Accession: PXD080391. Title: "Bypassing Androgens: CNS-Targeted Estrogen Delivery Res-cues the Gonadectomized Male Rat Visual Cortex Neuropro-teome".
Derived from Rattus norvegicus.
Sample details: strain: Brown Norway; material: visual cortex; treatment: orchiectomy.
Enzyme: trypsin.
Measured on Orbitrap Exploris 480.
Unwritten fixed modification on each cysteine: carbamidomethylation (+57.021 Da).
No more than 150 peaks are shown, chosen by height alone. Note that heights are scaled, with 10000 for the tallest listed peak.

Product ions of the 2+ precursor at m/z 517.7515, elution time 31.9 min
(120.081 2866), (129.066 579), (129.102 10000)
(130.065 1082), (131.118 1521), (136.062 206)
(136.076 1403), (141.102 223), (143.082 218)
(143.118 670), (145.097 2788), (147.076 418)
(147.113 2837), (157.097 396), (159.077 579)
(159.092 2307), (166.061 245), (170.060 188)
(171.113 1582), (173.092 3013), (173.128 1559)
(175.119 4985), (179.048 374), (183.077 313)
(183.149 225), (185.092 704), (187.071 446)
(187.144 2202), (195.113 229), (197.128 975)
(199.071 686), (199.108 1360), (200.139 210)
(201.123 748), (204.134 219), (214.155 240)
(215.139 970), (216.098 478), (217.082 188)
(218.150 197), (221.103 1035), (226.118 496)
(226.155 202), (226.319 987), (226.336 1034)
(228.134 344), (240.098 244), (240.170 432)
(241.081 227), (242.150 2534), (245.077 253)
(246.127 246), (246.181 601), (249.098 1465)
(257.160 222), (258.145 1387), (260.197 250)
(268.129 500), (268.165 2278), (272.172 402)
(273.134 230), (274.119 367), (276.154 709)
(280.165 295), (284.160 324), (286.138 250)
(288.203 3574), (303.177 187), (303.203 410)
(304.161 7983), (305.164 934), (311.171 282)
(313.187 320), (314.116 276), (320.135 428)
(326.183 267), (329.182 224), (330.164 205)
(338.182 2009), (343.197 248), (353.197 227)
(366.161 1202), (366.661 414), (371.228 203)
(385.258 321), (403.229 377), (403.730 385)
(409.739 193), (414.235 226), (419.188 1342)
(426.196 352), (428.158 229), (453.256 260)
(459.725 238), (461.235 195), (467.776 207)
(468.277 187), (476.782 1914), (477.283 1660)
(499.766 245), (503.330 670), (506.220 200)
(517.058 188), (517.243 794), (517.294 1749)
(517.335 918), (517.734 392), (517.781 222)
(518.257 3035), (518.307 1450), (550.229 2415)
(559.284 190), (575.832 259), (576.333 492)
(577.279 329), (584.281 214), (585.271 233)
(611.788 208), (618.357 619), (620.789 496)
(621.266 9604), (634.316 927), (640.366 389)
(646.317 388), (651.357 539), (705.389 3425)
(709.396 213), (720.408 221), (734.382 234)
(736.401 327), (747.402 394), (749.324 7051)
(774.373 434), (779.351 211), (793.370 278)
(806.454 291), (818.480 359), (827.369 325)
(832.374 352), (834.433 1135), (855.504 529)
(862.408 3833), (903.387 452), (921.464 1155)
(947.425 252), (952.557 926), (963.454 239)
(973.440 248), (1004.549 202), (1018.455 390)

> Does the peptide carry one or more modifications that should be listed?
No modification to report.

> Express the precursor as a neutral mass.
The calculation (m/z − 1.00728) × 2 returns 1033.488 Da.

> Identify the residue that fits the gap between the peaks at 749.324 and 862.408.
Gap 113.084: leucine or isoleucine (L/I), residue mass 113.084.

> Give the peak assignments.
y1 (175.12), y2 (304.16), y3 (419.19), y4 (550.23), y5 (621.27), y6 (749.32), y7 (862.41), y8 (963.45), b2 (173.09), b4 (414.24), y6-H2O 2+ (366.16), b3-H2O (268.17), a2 (145.10), internal LQA (313.19), internal TLQ (343.20), y2 isotope (305.16), y6-H2O 2+ isotope (366.66)

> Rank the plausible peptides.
{"ATLQAMDER": 0.99}
Further peaks fit a co-eluting peptide: EKADWSSLSRDEK, 3+, precursor 517.59. Ions: y1 (147.11), b2 (258.15), y2 (276.15), b3 (329.18), y5 (634.32), y6 (747.40), y7 (834.43), y8 (921.46)